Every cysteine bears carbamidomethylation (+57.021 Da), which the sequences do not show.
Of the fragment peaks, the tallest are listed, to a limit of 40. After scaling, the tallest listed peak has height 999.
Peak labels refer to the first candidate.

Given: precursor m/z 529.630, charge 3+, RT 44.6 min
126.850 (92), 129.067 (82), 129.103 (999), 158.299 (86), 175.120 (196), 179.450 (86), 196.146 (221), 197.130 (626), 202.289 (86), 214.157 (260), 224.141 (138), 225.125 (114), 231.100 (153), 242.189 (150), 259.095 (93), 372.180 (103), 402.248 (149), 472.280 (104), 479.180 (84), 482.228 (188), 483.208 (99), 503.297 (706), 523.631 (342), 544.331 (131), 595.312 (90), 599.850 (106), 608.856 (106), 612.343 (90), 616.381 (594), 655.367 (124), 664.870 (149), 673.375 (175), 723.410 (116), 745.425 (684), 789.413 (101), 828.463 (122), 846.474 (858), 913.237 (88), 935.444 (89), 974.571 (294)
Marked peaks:
175.120 y1
402.248 y3
503.297 y4
616.381 y5
745.425 y6
846.474 y7
974.571 y8
544.331 y9(2+)
608.856 y10(2+)
673.375 y11(2+)
828.463 y7-H2O
599.850 y10-H2O(2+)
224.141 b2-H2O
225.125 b2-NH3
482.228 b4-H2O
483.208 b4-NH3
595.312 b5-H2O
723.410 b6-H2O
214.157 a2
523.631 precursor-H2O(3+)
231.100 TE internal
242.189 LK internal
259.095 EE internal
372.180 LEE internal
472.280 ELKT internal
Candidate peptides: {"QLEELKTELTNLR": "99%"}
PTMs: none; Elemental formula: C68H119N19O24; Share of listed intensity explained: 67%; Bonds covered: 10 of 12; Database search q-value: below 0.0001; Source protein: Large ribosomal subunit protein uL29 (LOC113501556, A0A7E5WEG5); Location: 20-32; Protein's organism: Trichoplusia ni; Residues the ladder does not order: Q1-L2, N11-L12

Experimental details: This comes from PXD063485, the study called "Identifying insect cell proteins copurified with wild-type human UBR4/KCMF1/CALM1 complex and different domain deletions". Sample origin: Trichoplusia ni. Experimental condition: strain: High Five cells; material: purified recombinant human UBR4/KCMF1/CALM1 complex with copurified insect proteins; extract: HisTrap affinity and size-exclusion purification. The protein sample was treated with trypsin for digestion. Recorded with HCD fragmentation (instrument: Orbitrap Exploris 480).